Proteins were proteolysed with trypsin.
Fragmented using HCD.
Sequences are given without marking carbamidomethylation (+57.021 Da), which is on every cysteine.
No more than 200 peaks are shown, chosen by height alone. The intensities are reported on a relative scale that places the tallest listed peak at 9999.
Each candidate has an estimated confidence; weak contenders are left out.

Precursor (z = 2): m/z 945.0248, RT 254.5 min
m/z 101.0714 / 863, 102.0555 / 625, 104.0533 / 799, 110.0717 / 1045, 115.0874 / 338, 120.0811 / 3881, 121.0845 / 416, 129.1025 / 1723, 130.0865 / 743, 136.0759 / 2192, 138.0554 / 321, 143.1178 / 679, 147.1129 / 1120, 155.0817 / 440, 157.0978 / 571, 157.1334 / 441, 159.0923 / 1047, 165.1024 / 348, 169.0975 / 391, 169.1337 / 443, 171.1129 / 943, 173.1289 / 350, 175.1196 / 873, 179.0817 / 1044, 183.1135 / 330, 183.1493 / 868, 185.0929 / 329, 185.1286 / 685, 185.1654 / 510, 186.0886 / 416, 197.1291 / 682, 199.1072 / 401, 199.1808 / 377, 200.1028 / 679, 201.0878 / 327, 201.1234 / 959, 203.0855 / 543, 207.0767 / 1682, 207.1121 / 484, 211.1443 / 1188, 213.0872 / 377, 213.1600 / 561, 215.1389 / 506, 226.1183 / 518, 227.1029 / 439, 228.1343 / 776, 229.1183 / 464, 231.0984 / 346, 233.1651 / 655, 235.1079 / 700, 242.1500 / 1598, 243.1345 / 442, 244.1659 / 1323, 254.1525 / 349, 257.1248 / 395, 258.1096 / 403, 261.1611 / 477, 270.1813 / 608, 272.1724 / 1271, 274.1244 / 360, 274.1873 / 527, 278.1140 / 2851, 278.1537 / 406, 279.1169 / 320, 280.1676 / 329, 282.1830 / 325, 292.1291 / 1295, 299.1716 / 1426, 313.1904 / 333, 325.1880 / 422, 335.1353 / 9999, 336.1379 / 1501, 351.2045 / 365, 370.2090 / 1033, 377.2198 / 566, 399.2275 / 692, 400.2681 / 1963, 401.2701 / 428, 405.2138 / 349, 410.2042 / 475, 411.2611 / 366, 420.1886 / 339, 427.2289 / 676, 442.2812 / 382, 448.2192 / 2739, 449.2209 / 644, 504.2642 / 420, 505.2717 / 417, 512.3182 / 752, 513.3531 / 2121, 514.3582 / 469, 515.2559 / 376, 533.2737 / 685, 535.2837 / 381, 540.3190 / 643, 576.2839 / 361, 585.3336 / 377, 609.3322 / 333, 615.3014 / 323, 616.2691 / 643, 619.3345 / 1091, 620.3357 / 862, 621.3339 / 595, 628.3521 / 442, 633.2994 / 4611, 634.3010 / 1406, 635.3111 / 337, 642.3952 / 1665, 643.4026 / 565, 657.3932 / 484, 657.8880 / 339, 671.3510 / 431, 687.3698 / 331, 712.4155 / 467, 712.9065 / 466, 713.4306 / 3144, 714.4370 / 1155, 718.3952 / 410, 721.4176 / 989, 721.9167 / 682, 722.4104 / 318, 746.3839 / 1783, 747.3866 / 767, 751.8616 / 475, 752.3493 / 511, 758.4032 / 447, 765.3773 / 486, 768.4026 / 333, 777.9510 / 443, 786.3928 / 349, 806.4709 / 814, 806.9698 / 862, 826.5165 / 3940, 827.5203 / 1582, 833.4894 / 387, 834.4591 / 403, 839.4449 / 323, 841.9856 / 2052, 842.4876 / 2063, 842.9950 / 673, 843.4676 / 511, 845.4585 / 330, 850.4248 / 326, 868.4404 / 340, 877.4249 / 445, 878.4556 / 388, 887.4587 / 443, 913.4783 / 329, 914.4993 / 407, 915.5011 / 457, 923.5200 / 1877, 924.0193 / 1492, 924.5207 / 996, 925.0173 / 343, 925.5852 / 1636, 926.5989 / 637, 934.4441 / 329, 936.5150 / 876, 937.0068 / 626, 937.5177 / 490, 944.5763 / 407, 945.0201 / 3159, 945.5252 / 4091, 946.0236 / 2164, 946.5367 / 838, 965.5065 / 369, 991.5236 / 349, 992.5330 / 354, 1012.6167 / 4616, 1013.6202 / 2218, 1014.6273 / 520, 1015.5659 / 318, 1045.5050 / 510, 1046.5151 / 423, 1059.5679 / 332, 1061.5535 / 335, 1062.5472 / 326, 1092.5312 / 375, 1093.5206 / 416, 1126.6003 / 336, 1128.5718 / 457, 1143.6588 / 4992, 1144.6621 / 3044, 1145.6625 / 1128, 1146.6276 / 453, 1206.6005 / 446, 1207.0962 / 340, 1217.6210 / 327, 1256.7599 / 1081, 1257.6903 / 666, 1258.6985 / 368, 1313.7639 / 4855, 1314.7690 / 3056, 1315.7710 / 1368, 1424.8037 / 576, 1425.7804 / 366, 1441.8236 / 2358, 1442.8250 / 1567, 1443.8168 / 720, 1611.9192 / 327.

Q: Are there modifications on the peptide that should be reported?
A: Yes - carbamylation on the N-terminus.

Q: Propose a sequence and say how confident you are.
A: {"(carb)-YAGLQGLMSVLAEIRPK": "99%"}

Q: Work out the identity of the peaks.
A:
m/z 147.1129: y1+
m/z 244.1659: y2+
m/z 400.2681: y3+
m/z 513.3531: y4+
m/z 642.3952: y5+
m/z 713.4306: y6+
m/z 826.5165: y7+
m/z 925.5852: y8+
m/z 1012.6167: y9+
m/z 1143.6588: y10+
m/z 1313.7639: y12+
m/z 1441.8236: y13+
m/z 721.4176: y13++
m/z 777.9510: y14++
m/z 1611.9192: y15+
m/z 806.4709: y15++
m/z 841.9856: y16++
m/z 207.0767: b1+
m/z 278.1140: b2+
m/z 335.1353: b3+
m/z 448.2192: b4+
m/z 576.2839: b5+
m/z 633.2994: b6+
m/z 746.3839: b7+
m/z 877.4249: b8+
m/z 129.1025: y1-H2O+
m/z 130.0865: y1-NH3+
m/z 1424.8037: y13-NH3+
m/z 712.4155: y13-H2O++
m/z 712.9065: y13-NH3++
m/z 616.2691: b6-NH3+
m/z 179.0817: a1+
m/z 936.5150: p-NH3++
m/z 945.0201: p++
m/z 143.1178: int. GL-CO
m/z 157.1334: int. LA-CO
m/z 171.1129: int. GL
m/z 185.1286: int. LA
m/z 185.1654: int. VL-CO
m/z 186.0886: int. QG
m/z 201.0878: int. AE
m/z 213.1600: int. VL
m/z 215.1389: int. EI-CO
m/z 242.1500: int. LQ
m/z 243.1345: int. EI
m/z 299.1716: int. GLQ
m/z 370.2090: int. AGLQ
m/z 101.0714: immonium Q
m/z 102.0555: immonium E
m/z 104.0533: immonium M
m/z 136.0759: immonium Y
m/z 279.1169: b2+ 13C
m/z 336.1379: b3+ 13C
m/z 401.2701: y3+ 13C
m/z 449.2209: b4+ 13C
m/z 514.3582: y4+ 13C
m/z 634.3010: b6+ 13C
m/z 643.4026: y5+ 13C
m/z 714.4370: y6+ 13C
m/z 721.9167: y13++ 13C
m/z 747.3866: b7+ 13C
m/z 806.9698: y15++ 13C
m/z 827.5203: y7+ 13C
m/z 842.4876: y16++ 13C
m/z 842.9950: y16++ 13C2
m/z 945.5252: p++ 13C
m/z 946.0236: p++ 13C2
m/z 1013.6202: y9+ 13C
m/z 1014.6273: y9+ 13C2
m/z 1144.6621: y10+ 13C
m/z 1145.6625: y10+ 13C2
m/z 1314.7690: y12+ 13C
m/z 1315.7710: y12+ 13C2
m/z 1442.8250: y13+ 13C
m/z 1443.8168: y13+ 13C2

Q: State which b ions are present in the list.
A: b1, b2, b3, b4, b5, b6, b7 and b8.

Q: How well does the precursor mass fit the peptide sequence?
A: Computed m/z 945.0193, giving +5.8 ppm error.